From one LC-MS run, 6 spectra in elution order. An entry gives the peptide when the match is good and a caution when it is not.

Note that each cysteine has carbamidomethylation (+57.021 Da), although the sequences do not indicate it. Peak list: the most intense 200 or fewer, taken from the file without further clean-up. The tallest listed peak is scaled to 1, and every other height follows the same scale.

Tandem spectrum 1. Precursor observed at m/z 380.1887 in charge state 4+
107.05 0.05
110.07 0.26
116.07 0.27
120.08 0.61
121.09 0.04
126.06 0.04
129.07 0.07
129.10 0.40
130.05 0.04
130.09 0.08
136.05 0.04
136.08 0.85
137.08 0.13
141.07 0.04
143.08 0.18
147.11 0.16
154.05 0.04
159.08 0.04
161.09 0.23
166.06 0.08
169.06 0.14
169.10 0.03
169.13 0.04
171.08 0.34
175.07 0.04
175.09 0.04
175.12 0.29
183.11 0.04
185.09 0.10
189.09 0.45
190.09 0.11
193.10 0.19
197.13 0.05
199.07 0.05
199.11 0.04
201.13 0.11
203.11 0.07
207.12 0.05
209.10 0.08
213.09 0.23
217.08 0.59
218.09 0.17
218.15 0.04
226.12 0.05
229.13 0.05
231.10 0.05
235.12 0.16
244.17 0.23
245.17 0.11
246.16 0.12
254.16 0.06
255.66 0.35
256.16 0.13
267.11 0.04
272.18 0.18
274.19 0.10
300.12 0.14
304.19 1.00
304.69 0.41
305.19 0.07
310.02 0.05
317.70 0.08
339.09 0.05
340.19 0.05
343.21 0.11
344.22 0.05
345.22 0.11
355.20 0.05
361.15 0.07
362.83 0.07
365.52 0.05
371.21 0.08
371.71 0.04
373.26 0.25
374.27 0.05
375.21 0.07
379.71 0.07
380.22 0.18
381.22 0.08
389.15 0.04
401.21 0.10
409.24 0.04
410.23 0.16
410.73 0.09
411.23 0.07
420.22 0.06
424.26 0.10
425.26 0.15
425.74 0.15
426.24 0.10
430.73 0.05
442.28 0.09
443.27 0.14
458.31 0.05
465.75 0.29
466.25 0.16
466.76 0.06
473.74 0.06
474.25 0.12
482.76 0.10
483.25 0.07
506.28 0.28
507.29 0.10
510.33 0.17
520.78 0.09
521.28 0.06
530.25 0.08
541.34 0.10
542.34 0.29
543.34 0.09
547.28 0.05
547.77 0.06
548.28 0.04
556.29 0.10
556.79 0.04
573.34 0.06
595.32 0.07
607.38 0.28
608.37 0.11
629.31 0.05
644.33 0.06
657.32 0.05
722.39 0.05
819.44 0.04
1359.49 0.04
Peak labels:
175.12 y1 +R
272.18 y2 +P
409.24 y3 +H
506.28 y4 +P
317.70 y5²⁺ +K
375.21 y6²⁺ +D
425.74 y7²⁺ +T
482.76 y8²⁺ +N
556.29 y9²⁺ +F
473.74 y8-H2O²⁺
474.25 y8-NH3²⁺
547.28 y9-H2O²⁺
547.77 y9-NH3²⁺
629.31 y10-NH3²⁺
169.06 b2-H2O
389.15 b4-H2O
159.08 a2
110.07 Imm-H
120.08 Imm-F
136.08 Imm-Y
121.09 Imm-F+i
137.08 Imm-Y+i
426.24 y7²⁺+i
507.29 y4+i
548.28 y9-NH3²⁺+i
Proposed sequence: EGGYFNTDKPHPR - 98%
Mass error: +13.0 ppm
Explained intensity: 24%
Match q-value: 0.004
Taxon: Homo sapiens

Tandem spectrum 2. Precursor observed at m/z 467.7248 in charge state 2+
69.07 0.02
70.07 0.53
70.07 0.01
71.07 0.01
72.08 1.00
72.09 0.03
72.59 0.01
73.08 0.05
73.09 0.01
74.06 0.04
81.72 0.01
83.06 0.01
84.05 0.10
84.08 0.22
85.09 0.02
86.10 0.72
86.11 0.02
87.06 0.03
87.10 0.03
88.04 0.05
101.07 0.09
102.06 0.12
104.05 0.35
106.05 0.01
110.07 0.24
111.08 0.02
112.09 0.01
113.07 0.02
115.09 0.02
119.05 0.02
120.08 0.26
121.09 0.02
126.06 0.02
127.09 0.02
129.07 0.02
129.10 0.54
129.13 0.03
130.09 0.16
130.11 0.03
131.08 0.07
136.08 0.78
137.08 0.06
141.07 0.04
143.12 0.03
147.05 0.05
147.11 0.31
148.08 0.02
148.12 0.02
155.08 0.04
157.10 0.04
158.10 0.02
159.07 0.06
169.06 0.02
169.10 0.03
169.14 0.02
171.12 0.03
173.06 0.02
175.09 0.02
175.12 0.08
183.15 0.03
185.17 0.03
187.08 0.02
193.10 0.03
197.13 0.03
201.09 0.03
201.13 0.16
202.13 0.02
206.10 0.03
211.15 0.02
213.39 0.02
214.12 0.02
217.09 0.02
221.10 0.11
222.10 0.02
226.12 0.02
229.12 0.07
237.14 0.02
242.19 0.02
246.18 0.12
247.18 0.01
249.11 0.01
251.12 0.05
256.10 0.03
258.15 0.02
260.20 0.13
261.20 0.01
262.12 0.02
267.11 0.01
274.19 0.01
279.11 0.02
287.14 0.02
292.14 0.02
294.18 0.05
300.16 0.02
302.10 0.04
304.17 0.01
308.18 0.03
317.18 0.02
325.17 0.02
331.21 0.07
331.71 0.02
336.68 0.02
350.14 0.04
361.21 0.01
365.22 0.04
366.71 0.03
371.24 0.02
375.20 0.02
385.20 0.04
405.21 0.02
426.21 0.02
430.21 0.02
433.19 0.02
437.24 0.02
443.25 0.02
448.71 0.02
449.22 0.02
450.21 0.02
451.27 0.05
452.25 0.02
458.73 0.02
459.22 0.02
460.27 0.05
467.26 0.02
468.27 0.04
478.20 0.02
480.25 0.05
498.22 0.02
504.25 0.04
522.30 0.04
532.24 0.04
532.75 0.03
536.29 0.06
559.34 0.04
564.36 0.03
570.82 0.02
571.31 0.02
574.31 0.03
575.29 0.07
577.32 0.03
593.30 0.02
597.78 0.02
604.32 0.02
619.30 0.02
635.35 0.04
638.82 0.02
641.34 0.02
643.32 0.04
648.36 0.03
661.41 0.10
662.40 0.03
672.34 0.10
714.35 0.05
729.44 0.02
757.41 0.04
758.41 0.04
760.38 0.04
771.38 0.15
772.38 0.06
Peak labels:
147.11 y1 +K
294.18 y2 +F
365.22 y3 +A
480.25 y4 +D
643.32 y5 +Y
714.35 y6 +A
771.38 y7 +G
221.10 b2 +YG
292.14 b3 +A
129.10 y1-H2O
130.09 y1-NH3
193.10 a2
350.14 AYD internal
84.08 Imm-K-NH3
88.04 Imm-D
120.08 Imm-F
136.08 Imm-Y
85.09 Imm-K-NH3+i
121.09 Imm-F+i
130.11 y1-H2O+i
137.08 Imm-Y+i
148.12 y1+i
222.10 b2+i
772.38 y7+i
Proposed sequence: YGAYDAFK - 98%
Mass error: +12.6 ppm
Explained intensity: 31%
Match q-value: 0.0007
Taxon: Homo sapiens

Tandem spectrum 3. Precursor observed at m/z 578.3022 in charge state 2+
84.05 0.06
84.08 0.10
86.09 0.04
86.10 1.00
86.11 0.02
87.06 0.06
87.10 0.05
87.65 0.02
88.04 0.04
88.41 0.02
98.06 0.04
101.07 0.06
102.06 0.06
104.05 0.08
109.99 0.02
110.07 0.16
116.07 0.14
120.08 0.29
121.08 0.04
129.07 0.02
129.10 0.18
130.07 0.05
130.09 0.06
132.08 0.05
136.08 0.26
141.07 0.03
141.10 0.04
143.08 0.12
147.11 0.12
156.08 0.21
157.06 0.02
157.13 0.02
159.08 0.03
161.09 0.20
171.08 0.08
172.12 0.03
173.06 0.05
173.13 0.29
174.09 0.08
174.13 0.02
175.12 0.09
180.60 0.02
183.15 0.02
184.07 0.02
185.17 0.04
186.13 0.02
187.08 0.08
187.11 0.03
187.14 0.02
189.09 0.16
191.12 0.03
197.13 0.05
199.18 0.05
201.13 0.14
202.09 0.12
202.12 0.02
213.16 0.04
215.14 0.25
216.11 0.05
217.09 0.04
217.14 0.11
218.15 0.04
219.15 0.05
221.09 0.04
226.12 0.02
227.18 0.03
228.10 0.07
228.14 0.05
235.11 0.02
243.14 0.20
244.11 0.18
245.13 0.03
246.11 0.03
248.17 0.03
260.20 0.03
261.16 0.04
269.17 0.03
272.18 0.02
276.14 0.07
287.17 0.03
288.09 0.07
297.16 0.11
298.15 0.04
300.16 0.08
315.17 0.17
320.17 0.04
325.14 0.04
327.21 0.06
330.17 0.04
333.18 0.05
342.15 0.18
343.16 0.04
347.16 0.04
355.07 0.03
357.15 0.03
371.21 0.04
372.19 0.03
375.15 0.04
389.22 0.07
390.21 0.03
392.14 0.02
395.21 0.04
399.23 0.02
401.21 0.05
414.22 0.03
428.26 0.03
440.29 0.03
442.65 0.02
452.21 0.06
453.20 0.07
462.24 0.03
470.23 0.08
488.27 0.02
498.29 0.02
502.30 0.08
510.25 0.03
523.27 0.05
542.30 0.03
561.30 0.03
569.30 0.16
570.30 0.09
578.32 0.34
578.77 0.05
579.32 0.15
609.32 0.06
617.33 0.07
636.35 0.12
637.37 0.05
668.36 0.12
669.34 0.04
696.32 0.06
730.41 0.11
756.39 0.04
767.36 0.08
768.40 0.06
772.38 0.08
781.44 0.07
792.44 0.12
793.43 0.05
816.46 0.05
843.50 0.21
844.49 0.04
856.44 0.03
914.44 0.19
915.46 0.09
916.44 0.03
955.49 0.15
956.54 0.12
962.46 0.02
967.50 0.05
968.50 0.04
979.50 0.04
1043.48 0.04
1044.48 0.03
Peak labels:
156.08 y1 +H
342.15 y2 +W
668.36 y5 +VVQ
781.44 y6 +L
967.50 y8 +GE
189.09 b2 +ST
246.11 b3 +G
375.15 b4 +E
452.21 y3-H2O
453.20 y3-NH3
171.08 b2-H2O
228.10 b3-H2O
470.23 b5-H2O
161.09 a2
347.16 a4
569.30 precursor-H2O²⁺
327.21 VVQ internal
399.23 GELV internal
414.22 VQW internal
440.29 LVVQ internal
84.05 Imm-E-H2O
86.10 Imm-L/I
101.07 Imm-Q
102.06 Imm-E
110.07 Imm-H
87.10 Imm-L/I+i
968.50 y8+i
Proposed sequence: STGELVVQWH - 75%

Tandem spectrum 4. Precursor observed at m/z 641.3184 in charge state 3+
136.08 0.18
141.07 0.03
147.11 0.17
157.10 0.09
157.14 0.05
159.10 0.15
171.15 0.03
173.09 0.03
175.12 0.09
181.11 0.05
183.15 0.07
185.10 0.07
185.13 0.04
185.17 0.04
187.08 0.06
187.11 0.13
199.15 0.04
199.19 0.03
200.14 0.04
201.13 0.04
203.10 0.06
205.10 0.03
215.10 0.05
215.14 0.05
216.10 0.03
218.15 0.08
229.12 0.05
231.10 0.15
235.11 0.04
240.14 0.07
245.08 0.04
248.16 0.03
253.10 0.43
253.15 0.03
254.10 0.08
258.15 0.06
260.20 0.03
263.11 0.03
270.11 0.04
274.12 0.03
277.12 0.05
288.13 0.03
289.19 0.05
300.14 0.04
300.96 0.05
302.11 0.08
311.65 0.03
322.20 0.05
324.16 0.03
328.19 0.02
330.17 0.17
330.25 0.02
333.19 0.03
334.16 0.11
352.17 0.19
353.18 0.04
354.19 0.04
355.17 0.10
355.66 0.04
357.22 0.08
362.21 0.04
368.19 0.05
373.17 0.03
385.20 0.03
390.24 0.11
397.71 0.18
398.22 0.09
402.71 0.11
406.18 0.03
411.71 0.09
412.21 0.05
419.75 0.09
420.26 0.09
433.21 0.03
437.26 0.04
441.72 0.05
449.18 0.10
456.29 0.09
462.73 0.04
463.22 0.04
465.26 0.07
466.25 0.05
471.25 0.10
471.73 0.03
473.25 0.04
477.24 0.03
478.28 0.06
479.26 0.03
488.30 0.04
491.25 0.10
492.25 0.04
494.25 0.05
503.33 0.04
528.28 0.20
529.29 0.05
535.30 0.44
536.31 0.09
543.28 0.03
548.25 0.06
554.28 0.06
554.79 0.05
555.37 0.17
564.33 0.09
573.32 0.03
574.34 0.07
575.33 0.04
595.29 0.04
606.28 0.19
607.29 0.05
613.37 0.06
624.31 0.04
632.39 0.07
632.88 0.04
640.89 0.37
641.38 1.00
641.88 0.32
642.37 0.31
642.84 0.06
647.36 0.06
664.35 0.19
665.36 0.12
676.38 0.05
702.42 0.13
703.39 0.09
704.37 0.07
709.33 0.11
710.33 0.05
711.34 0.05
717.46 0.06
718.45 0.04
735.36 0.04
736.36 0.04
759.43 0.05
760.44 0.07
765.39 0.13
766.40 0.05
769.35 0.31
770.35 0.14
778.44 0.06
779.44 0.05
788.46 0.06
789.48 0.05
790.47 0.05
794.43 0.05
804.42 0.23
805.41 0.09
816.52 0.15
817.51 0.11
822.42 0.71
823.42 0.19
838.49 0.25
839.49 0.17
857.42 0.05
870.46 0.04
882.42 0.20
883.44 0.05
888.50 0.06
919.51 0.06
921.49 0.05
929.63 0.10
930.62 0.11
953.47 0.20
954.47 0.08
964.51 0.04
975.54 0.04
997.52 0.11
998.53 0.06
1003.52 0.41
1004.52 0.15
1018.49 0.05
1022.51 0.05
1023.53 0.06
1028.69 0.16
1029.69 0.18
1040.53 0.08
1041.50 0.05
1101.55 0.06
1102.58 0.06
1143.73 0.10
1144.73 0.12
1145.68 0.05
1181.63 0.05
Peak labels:
147.11 y1 +K
248.16 y2 +T
362.21 y3 +N
491.25 y4 +E
606.28 y5 +D
769.35 y6 +Y
882.42 y7 +L
441.72 y7²⁺
953.47 y8 +A
477.24 y8²⁺
664.35 y11²⁺ +NLF
185.10 b2 +SP
355.17 b6²⁺
822.42 b7 +L
411.71 b7²⁺
1040.53 b9 +FA
173.09 y3-NH3²⁺
473.25 y4-H2O
433.21 y7-NH3²⁺
1022.51 b9-H2O
157.10 a2
136.08 Imm-Y
412.21 b7²⁺+i
492.25 y4+i
770.35 y6+i
823.42 b7+i
954.47 y8+i
Proposed sequence: SPLCHNLFALYDENTK - 90%
Mass error: +15.3 ppm
Explained intensity: 20%
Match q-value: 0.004
Taxon: Homo sapiens

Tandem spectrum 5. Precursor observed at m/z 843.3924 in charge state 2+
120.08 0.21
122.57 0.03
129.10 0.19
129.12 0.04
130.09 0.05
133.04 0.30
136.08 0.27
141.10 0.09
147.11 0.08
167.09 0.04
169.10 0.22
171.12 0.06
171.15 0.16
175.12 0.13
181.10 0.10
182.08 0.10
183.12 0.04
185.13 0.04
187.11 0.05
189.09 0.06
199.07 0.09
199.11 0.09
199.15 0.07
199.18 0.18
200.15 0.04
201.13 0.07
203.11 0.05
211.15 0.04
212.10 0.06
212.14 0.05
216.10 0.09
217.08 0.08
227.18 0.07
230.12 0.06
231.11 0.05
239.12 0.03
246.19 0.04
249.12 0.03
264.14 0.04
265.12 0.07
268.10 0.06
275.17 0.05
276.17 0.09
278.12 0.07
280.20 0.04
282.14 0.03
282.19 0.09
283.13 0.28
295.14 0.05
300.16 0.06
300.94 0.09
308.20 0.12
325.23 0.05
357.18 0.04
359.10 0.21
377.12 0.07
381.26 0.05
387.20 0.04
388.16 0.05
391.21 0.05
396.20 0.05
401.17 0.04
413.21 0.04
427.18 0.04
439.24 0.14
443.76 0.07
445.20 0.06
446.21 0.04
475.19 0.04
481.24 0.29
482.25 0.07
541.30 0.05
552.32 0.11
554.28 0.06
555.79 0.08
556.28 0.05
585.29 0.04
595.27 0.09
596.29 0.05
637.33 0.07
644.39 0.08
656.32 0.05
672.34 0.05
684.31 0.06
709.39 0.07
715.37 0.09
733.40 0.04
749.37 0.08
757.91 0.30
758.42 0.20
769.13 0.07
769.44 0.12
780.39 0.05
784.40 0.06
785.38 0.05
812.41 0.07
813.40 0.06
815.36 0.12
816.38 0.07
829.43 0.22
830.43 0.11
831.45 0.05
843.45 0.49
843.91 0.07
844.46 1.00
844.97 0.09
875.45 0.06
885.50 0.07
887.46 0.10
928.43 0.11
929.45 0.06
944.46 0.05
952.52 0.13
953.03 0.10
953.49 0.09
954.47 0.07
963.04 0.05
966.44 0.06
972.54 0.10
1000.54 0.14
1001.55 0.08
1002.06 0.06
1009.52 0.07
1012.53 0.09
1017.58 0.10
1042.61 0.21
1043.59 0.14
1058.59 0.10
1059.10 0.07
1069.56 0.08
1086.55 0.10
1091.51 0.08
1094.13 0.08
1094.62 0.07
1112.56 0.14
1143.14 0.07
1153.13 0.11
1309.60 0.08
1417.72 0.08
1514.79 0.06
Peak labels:
182.08 y1 +Y
283.13 y2 +T
481.24 y4 +PT
595.27 y5 +N
217.08 b2 +DT
377.12 b3 +C
684.31 b6 +PPL
815.36 b7 +M
928.43 b8 +L
1091.51 b9 +Y
265.12 y2-H2O
199.07 b2-H2O
359.10 b3-H2O
189.09 a2
133.04 Imm-C(cam)
136.08 Imm-Y
Proposed sequence: DTCPPLMLYNPTTY - 99%
Mass error: +13.4 ppm
Explained intensity: 17%
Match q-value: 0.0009
Taxon: Homo sapiens

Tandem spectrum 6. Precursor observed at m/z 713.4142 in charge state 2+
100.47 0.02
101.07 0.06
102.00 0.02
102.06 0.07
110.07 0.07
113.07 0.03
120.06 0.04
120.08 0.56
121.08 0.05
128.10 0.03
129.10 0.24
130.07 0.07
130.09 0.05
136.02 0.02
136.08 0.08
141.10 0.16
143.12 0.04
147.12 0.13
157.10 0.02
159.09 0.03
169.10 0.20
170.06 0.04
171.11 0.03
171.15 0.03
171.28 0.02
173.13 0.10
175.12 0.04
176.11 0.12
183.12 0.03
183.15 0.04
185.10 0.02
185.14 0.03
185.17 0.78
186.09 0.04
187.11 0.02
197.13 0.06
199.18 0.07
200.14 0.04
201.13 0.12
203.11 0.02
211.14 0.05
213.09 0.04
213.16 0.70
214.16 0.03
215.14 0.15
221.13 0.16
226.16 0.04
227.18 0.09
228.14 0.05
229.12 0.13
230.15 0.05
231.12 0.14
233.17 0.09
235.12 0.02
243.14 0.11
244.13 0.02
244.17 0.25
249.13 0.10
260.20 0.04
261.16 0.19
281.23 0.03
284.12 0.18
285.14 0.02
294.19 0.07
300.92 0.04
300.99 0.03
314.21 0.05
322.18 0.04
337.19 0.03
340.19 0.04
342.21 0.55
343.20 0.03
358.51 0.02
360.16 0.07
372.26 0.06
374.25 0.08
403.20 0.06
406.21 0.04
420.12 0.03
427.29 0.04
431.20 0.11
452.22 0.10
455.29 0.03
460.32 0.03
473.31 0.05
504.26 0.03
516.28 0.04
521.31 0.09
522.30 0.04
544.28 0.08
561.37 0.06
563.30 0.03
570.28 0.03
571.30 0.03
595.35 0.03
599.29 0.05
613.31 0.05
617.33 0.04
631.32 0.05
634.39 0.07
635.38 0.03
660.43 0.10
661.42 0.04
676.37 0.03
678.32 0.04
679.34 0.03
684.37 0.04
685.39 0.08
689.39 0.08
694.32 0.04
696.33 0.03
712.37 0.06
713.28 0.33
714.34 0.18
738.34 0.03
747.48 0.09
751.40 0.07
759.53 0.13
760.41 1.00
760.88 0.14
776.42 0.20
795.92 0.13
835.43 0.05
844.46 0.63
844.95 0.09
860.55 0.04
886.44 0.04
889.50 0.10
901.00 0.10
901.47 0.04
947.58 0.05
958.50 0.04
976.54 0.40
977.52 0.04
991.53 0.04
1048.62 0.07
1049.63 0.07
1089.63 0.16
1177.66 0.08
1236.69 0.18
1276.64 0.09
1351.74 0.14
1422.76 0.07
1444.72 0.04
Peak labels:
147.12 y1 +K
374.25 y3 +LN
521.31 y4 +F
634.39 y5 +L
747.48 y6 +I
860.55 y7 +I
947.58 y8 +S
1177.66 y10 +ET
249.13 b2 +FT
679.34 b6
129.10 y1-H2O
130.09 y1-NH3
244.13 y2-NH3
231.12 b2-H2O
360.16 b3-H2O
221.13 a2
102.06 Imm-E
120.08 Imm-F
121.08 Imm-F+i
Proposed sequence: FTETSIILFLNK - 90%
Mass error: +15.6 ppm
Explained intensity: 15%
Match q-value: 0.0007
Taxon: Homo sapiens

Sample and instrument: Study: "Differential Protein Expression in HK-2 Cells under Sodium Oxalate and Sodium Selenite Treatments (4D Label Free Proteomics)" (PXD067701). The material is from Homo sapiens. Sample details: strain: HK-2; material: cells. Protease for the digest: trypsin. The mass spectrometer used was Q Exactive, with HCD as the fragmentation method.